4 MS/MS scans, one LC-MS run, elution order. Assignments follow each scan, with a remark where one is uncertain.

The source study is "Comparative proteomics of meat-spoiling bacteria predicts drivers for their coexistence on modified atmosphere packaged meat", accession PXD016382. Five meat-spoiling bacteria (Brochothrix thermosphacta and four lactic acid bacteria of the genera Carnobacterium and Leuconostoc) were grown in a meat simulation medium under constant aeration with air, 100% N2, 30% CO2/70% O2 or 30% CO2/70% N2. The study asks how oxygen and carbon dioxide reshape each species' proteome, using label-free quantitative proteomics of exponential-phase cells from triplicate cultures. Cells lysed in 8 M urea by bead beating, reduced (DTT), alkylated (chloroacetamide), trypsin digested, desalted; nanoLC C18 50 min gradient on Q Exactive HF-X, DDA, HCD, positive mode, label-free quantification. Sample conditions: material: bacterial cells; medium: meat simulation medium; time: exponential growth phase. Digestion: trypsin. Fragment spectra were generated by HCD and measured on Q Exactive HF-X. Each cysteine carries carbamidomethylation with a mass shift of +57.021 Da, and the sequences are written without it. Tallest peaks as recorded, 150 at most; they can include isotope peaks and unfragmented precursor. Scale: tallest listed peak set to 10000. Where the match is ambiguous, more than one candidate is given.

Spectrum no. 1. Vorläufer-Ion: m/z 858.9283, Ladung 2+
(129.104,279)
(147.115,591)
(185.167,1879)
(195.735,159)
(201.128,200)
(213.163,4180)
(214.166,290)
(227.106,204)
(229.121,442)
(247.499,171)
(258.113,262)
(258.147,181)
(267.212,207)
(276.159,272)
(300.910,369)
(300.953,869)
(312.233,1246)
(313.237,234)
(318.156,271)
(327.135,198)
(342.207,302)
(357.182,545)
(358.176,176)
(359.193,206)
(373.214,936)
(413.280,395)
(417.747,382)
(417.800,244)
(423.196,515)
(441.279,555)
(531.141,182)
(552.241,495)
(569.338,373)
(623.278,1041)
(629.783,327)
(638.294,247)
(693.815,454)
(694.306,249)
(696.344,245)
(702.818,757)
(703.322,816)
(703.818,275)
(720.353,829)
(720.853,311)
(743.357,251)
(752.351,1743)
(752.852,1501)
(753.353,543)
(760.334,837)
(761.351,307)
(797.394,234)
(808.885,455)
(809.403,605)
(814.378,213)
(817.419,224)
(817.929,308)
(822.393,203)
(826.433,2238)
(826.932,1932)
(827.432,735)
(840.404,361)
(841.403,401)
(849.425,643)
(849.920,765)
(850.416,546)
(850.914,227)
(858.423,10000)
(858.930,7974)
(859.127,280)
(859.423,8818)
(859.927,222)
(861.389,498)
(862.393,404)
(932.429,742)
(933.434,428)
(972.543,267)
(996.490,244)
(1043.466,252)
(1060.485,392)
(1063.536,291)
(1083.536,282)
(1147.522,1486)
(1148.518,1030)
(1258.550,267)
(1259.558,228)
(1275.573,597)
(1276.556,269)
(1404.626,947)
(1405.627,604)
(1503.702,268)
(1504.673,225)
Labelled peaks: 147.115 is y(1) +K, 276.159 is y(2) +E, 423.196 is y(3) +M[+15.9949], 552.241 is y(4) +E, 623.278 is y(5) +A, 760.334 is y(6) +H, 861.389 is y(7) +T, 932.429 is y(8) +A, 1060.485 is y(9) +Q, 1147.522 is y(10) +S, 1275.573 is y(11) +Q, 638.294 is y(11) 2+, 1404.626 is y(12) +E, 702.818 is y(12) 2+, 1503.702 is y(13) +V, 752.351 is y(13) 2+, 808.885 is y(14) 2+ +L, 213.163 is b(2) +VL, 312.233 is b(3) +V, 441.279 is b(4) +E, 569.338 is b(5) +Q, 129.104 is y(1)-H2O, 258.147 is y(2)-H2O, 696.344 is y(6)-CH4SO, 797.394 is y(7)-CH4SO, 996.490 is y(9)-CH4SO, 1043.466 is y(9)-NH3, 1258.550 is y(11)-NH3, 629.783 is y(11)-NH3 2+, 693.815 is y(12)-H2O 2+, 694.306 is y(12)-NH3 2+, 720.353 is y(13)-CH4SO 2+, 185.167 is a(2), 413.280 is a(4), 826.433 is parent-CH4SO 2+, 849.425 is parent-H2O 2+, 849.920 is parent-NH3 2+, 858.423 is parent 2+, 201.128 is internal VE-CO, 229.121 is internal VE, 258.113 is internal EQ, 342.207 is internal LVE, 357.182 is internal VEQ, 214.166 is b(2) isotope, 313.237 is b(3) isotope, 703.322 is y(12) 2+ isotope, 703.818 is y(12) 2+ 2nd isotope, 720.853 is y(13)-CH4SO 2+ isotope, 752.852 is y(13) 2+ isotope, 753.353 is y(13) 2+ 2nd isotope, 826.932 is parent-CH4SO 2+ isotope, 827.432 is parent-CH4SO 2+ 2nd isotope, 850.416 is parent-NH3 2+ isotope, 850.914 is parent-NH3 2+ 2nd isotope, 858.930 is parent 2+ isotope, 862.393 is y(7) isotope, 933.434 is y(8) isotope, 1148.518 is y(10) isotope, 1259.558 is y(11)-NH3 isotope, 1405.627 is y(12) isotope
Top hit: VLVEQSQATHAEM[+15.9949]EK at M+1
Reliability: firm, 99%
Elemental formula: C71H118N20O27S; Intensity explained: 76%; Cleavages seen: 14 of 14; Neutral mass: 1715.842 Da (M+1 peak)

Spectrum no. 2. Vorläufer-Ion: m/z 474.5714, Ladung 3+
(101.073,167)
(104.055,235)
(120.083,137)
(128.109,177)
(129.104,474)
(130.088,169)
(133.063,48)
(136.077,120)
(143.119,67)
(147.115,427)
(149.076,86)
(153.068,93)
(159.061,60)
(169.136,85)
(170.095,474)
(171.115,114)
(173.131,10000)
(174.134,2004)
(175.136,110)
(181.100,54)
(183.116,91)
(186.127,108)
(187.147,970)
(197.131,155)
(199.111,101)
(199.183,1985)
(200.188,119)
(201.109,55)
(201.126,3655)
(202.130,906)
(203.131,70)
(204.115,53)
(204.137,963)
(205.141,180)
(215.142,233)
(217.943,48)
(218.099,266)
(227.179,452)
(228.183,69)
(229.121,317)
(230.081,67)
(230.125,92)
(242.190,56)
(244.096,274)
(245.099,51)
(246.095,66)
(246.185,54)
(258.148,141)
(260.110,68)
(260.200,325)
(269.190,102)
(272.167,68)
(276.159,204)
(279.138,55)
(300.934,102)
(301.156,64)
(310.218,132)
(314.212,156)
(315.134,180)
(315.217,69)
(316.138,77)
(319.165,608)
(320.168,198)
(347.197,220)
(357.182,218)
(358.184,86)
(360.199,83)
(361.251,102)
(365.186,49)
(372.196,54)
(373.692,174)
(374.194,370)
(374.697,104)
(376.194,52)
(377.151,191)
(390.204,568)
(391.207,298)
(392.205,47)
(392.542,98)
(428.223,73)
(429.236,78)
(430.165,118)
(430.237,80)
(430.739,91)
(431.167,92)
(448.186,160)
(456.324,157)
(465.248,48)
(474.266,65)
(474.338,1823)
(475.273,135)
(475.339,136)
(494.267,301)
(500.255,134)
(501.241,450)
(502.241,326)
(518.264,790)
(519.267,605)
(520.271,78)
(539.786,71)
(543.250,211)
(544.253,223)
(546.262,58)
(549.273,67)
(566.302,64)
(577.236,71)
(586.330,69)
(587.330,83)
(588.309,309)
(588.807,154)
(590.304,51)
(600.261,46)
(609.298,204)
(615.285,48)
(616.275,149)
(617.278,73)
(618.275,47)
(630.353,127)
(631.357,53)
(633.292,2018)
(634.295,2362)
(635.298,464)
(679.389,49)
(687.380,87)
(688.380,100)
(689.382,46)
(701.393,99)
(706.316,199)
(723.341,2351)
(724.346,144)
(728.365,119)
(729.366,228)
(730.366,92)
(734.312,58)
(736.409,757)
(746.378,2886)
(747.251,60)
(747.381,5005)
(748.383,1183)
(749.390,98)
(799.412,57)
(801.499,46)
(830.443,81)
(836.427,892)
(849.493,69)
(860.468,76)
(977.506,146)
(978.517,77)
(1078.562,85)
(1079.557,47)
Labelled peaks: 147.115 is y(1) +K, 276.159 is y(2) +E, 630.353 is y(5) +PKE, 701.393 is y(6) +A, 830.443 is y(7) +E, 977.506 is y(8) +F, 1078.562 is y(9) +T, 539.786 is y(9) 2+, 588.309 is y(10) 2+ +P, 392.542 is y(10) 3+, 246.095 is b(2) +NM, 129.104 is y(1)-H2O, 130.088 is y(1)-NH3, 258.148 is y(2)-H2O, 218.099 is a(2), 104.055 is Imm-M, 120.083 is Imm-F, 588.807 is y(10) 2+ isotope, 631.357 is y(5) isotope, 978.517 is y(8) isotope, 1079.557 is y(9) isotope
Top hit: NMPTFEAPKEEK at M+1
Reliability: fair, 80%
Neutral mass: 1420.692 Da (M+1 peak)

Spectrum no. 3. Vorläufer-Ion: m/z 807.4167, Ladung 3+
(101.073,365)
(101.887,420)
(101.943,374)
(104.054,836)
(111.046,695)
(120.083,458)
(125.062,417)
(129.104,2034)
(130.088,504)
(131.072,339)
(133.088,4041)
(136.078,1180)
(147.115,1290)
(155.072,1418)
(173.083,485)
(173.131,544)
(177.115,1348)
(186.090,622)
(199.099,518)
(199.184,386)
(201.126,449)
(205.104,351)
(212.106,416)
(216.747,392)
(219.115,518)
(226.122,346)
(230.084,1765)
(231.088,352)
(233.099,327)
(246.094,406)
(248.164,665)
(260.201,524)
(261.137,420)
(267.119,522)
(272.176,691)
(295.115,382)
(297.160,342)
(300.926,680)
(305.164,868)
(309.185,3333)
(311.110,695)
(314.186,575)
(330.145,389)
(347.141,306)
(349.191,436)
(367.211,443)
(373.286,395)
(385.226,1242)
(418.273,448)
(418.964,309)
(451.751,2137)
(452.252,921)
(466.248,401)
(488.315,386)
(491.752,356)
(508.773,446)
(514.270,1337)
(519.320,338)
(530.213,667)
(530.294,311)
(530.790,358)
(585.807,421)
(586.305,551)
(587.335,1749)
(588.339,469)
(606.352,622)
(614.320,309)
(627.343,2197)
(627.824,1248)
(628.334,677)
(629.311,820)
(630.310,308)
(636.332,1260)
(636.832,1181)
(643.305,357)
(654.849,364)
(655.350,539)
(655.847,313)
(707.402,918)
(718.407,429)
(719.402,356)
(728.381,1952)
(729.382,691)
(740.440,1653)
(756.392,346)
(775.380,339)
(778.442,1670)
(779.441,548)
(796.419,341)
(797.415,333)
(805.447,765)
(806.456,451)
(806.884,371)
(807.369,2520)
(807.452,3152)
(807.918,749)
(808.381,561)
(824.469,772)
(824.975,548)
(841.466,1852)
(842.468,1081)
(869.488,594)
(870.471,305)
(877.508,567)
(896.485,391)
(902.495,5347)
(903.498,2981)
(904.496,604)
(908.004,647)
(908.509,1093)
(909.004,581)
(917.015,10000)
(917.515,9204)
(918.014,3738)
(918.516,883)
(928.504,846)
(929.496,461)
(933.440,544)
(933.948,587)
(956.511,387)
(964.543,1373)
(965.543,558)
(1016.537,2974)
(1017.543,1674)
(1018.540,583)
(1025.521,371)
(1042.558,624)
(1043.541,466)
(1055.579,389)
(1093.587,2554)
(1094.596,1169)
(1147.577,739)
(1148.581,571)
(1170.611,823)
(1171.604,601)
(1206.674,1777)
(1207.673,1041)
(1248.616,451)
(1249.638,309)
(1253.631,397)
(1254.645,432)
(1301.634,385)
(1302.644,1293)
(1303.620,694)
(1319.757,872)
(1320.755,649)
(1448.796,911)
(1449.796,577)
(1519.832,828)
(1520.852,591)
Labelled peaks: 147.115 is y(1) +K, 260.201 is y(2) +L, 373.286 is y(3) +I, 488.315 is y(4) +D, 309.185 is y(5) 2+ +E, 718.407 is y(6) +T, 805.447 is y(7) +S, 902.495 is y(8) +P, 451.751 is y(8) 2+, 1016.537 is y(9) +N, 508.773 is y(9) 2+, 1147.577 is y(10) +M, 1248.616 is y(11) +T, 201.126 is b(2) +SL, 466.248 is b(5) +GAH, 629.311 is b(6) +Y, 728.381 is b(7) +V, 841.466 is b(8) +I, 928.504 is b(9) +S, 1170.611 is b(12) +GGQ, 585.807 is b(12) 2+, 636.332 is b(13) 2+ +T, 129.104 is y(1)-H2O, 130.088 is y(1)-NH3, 1253.631 is b(13)-H2O, 627.824 is b(13)-NH3 2+, 173.131 is a(2), 330.145 is internal SGGQ, 347.141 is internal TMN, 530.213 is internal PSTED, 643.305 is internal PSTEDI, 101.073 is Imm-Q, 104.054 is Imm-M, 136.078 is Imm-Y, 452.252 is y(8) 2+ isotope, 586.305 is b(12) 2+ isotope, 630.310 is b(6) isotope, 636.832 is b(13) 2+ isotope, 729.382 is b(7) isotope, 806.456 is y(7) isotope, 807.452 is y(7) 2nd isotope, 842.468 is b(8) isotope, 903.498 is y(8) isotope, 904.496 is y(8) 2nd isotope, 1017.543 is y(9) isotope, 1018.540 is y(9) 2nd isotope, 1148.581 is y(10) isotope, 1254.645 is b(13)-H2O isotope
Top hit: SLGAHYVISGGQTMNPSTEDILK at M+2
Reliability: firm, 99%
Elemental formula: C104H168N28O36S; Intensity explained: 35%; Cleavages seen: 17 of 22; Neutral mass: 2419.228 Da (M+2 peak)

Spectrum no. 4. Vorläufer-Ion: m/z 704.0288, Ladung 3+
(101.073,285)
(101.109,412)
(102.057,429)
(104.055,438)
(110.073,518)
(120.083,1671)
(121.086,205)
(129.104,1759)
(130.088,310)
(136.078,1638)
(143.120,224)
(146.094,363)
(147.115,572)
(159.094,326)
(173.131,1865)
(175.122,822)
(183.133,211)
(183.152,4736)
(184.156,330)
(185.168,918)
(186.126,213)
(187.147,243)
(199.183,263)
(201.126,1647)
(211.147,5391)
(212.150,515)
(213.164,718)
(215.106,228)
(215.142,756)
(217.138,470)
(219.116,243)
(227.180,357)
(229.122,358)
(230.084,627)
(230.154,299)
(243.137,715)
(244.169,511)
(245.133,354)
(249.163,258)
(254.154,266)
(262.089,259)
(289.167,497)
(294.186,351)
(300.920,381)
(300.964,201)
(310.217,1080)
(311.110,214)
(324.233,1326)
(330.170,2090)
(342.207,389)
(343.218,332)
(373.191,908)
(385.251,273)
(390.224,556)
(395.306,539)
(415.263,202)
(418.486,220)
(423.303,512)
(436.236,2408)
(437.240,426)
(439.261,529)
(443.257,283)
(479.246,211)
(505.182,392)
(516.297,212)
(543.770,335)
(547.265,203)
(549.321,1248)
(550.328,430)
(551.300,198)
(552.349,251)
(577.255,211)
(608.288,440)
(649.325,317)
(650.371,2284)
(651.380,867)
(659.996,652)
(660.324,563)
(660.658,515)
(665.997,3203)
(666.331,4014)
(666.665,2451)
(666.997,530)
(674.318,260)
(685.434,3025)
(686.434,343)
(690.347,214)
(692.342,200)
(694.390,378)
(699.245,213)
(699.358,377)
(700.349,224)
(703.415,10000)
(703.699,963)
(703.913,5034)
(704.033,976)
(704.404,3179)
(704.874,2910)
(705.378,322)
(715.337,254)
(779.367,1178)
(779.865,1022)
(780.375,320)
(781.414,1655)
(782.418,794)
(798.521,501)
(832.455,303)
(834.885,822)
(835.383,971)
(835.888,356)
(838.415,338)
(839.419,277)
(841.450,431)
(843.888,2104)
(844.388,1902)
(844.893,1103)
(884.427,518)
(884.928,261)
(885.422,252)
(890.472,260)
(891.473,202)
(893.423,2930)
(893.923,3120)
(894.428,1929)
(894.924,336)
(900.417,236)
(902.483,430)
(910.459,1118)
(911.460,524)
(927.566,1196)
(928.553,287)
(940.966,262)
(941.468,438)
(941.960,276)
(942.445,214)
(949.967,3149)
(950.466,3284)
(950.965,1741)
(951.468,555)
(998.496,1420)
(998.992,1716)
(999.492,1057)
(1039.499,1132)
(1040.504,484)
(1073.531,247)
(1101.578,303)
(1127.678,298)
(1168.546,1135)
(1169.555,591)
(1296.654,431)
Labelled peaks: 175.122 is y(1) +R, 289.167 is y(2) +N, 436.236 is y(3) +F, 549.321 is y(4) +I, 650.371 is y(5) +T, 781.414 is y(6) +M, 910.459 is y(7) +E, 1039.499 is y(8) +E, 1168.546 is y(9) +E, 1296.654 is y(10) +K, 779.367 is y(12) 2+ +CT, 843.888 is y(13) 2+ +E, 893.423 is y(14) 2+ +V, 949.967 is y(15) 2+ +L, 998.496 is y(16) 2+ +P, 665.997 is y(16) 3+, 211.147 is b(2) +LP, 324.233 is b(3) +L, 423.303 is b(4) +V, 552.349 is b(5) +E, 690.347 is y(11)-H2O 2+, 834.885 is y(13)-H2O 2+, 835.383 is y(13)-NH3 2+, 884.427 is y(14)-H2O 2+, 940.966 is y(15)-H2O 2+, 183.152 is a(2), 395.306 is a(4), 185.168 is internal LV-CO, 187.147 is internal TI-CO, 201.126 is internal VE-CO, 213.164 is internal LV, 215.142 is internal TI, 229.122 is internal VE, 230.154 is internal TK, 262.089 is internal CT, 310.217 is internal PLV, 342.207 is internal LVE, 439.261 is internal PLVE, 101.109 is Imm-K, 102.057 is Imm-E, 104.055 is Imm-M, 120.083 is Imm-F, 121.086 is Imm-F isotope, 184.156 is a(2) isotope, 212.150 is b(2) isotope, 437.240 is y(3) isotope, 550.328 is y(4) isotope, 651.380 is y(5) isotope, 666.331 is y(16) 3+ isotope, 666.665 is y(16) 3+ 2nd isotope, 666.997 is y(16) 3+ 3rd isotope, 779.865 is y(12) 2+ isotope, 782.418 is y(6) isotope, 835.888 is y(13)-NH3 2+ isotope, 844.388 is y(13) 2+ isotope, 844.893 is y(13) 2+ 2nd isotope, 884.928 is y(14)-H2O 2+ isotope, 885.422 is y(14)-H2O 2+ 2nd isotope, 893.923 is y(14) 2+ isotope, 894.428 is y(14) 2+ 2nd isotope, 894.924 is y(14) 2+ 3rd isotope, 911.460 is y(7) isotope, 941.468 is y(15)-H2O 2+ isotope, 950.466 is y(15) 2+ isotope, 950.965 is y(15) 2+ 2nd isotope, 951.468 is y(15) 2+ 3rd isotope, 998.992 is y(16) 2+ isotope, 999.492 is y(16) 2+ 2nd isotope, 1040.504 is y(8) isotope, 1169.555 is y(9) isotope
Top hit: LPLVECTKEEEMTIFNR at M+1
Reliability: firm, 99%
Elemental formula: C91H149N23O30S2; Intensity explained: 59%; Cleavages seen: 15 of 16; Neutral mass: 2109.065 Da (M+1 peak)